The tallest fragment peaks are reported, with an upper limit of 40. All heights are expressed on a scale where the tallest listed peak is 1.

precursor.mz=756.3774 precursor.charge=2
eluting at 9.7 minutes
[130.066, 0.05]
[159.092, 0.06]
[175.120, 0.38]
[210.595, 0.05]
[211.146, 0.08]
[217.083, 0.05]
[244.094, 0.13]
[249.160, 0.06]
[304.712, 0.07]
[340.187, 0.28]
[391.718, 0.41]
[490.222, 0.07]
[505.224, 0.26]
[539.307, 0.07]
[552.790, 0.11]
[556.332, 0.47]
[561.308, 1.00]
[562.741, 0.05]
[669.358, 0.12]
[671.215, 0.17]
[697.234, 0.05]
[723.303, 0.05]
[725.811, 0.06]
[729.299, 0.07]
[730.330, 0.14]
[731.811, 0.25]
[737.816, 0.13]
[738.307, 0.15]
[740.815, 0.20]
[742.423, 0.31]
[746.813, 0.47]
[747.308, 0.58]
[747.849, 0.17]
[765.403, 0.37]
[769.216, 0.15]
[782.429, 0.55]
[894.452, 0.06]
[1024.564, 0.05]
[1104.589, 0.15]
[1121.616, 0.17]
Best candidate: SSSEPLEPEPGRAR
Confidence: fairly high, 90%
Mods: none
Chemical formula: C62H102N20O24
Intensity explained: 55%
Bond coverage: 5 of 13
Measured neutral mass: 1510.740 Da
Peptide ends: one end was not made by the enzyme
Stretches of unproven order: S1-E4, L6-E7, P8-E9, P10-A13
Interpreted peaks: 175.120: y1, 211.146: int PL, 217.083: int SE, 244.094: b3-H2O, 340.187: int EPL, 391.718: y7(2+), 539.307: y5-NH3, 552.790: y10-NH3(2+), 556.332: y5, 561.308: y10(2+), 730.330: b7, 765.403: y7-NH3, 782.429: y7, 894.452: y8-NH3, 1024.564: y9, 1104.589: y10-NH3, 1121.616: y10

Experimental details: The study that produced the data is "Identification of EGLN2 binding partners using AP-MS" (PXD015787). The sample was obtained from Homo sapiens. Sample details: material: cell lysate GST pull-down; extract: GST affinity purification, tryptic peptides. The protease used was trypsin. Mass spectrometer Q Exactive, fragmentation HCD.